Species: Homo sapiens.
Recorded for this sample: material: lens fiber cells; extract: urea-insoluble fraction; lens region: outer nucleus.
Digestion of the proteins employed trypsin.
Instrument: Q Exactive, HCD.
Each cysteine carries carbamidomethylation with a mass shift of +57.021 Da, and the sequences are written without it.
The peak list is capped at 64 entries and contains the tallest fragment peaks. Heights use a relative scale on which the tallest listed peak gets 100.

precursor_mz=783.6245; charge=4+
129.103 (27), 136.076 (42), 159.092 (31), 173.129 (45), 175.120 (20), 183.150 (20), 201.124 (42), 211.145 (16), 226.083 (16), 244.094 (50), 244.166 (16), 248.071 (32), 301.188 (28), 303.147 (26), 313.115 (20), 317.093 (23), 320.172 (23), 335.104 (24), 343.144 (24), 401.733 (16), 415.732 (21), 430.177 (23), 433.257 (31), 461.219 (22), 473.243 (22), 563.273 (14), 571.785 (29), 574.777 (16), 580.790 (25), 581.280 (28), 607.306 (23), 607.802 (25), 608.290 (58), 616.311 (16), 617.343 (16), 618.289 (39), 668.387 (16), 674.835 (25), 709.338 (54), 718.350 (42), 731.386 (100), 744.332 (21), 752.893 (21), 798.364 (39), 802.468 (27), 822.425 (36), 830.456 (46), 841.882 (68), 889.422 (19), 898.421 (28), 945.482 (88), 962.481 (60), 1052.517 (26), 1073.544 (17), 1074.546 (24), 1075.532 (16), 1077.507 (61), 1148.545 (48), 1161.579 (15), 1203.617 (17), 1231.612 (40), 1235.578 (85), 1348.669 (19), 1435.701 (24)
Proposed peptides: none found